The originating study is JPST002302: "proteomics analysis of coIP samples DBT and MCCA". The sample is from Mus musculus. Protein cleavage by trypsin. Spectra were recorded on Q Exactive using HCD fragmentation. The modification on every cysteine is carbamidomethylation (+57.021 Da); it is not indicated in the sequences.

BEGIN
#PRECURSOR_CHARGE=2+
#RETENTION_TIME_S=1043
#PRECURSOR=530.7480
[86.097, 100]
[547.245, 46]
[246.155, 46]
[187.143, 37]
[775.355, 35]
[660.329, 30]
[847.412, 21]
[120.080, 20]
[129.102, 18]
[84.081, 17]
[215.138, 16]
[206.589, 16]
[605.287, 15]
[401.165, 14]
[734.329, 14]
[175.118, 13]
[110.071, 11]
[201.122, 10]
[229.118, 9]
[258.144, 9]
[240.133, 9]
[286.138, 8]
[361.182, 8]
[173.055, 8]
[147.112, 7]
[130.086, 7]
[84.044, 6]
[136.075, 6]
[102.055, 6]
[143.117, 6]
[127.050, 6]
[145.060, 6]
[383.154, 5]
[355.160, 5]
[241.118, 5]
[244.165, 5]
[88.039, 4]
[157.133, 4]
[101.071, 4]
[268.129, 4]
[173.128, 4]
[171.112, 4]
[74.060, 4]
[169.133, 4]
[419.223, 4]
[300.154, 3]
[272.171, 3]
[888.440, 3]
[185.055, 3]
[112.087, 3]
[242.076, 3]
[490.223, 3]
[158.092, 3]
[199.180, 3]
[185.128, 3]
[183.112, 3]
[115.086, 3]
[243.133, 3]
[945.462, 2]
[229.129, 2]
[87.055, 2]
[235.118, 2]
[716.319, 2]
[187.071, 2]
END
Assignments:
- immonium E-H2O, 84.04
- immonium L/I, 86.10
- a1, 88.04
- immonium Q, 101.07
- immonium E, 102.06
- immonium R-NH3, 112.09
- a2, 145.06
- y1-NH3, 158.09
- b2, 173.06
- y1, 175.12
- int(GEV-H2O), 268.13
- int(GEV), 286.14
- b4-H2O, 383.15
- b4, 401.17
- y4, 547.25
- y5, 660.33
- y7, 888.44
- y8, 945.46
Leading candidate: DGEVLEDQR
Estimated confidence: near certain
Modifications: none
Calculated monoisotopic mass: 1059.4833 Da
Backbone bonds with an ion: 5 of 8
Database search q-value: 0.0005
Neutral mass: 1059.481 Da
Order not shown by the fragments: E3-V4, E6-Q8